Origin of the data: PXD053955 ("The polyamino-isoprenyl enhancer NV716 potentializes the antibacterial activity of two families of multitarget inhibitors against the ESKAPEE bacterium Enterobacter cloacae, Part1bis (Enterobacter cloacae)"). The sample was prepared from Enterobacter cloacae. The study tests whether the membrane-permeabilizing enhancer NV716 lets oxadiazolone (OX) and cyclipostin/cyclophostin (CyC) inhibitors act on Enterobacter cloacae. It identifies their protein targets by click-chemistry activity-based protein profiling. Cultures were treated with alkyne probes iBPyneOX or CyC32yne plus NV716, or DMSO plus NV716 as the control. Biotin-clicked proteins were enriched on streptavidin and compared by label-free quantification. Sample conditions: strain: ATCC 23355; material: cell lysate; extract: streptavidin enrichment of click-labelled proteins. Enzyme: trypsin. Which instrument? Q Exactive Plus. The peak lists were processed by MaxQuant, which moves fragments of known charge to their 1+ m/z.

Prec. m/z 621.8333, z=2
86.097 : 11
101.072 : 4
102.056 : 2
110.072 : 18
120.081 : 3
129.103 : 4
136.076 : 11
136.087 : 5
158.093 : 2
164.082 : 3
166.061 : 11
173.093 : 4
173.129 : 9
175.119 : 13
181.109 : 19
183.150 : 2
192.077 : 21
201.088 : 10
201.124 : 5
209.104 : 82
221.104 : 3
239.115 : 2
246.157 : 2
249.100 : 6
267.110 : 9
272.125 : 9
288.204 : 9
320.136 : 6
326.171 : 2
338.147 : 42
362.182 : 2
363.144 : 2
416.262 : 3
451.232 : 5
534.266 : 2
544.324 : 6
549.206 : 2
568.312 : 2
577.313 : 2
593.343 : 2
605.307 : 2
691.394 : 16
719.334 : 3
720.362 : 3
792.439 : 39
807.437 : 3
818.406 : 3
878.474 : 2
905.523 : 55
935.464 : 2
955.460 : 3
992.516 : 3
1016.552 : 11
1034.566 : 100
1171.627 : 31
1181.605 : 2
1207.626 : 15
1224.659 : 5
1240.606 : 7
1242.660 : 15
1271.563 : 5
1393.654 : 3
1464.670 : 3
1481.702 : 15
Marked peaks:
ion	m/z
immonium L/I	86.097
immonium Q	101.072
immonium E	102.056
immonium H	110.072
immonium F	120.081
y1-NH3	158.093
y1	175.119
a2	181.109
b2	209.104
HE-CO internal	239.115
HE-H2O internal	249.100
HE internal	267.110
y2	288.204
b3-H2O	320.136
b3	338.147
y3	416.262
b4	451.232
b5-H2O	534.266
y4	544.324
y9-H2O 2+	577.313
y5	691.394
y6	792.439
y7	905.523
b8	955.460
y8-H2O	1016.552
y8	1034.566
y9	1171.627
precursor	1242.660
Candidate peptides: {"AHELTFQQLR": 0.65, "AHEITFQQLR": 0.35}
I/L variants: identical fragment masses.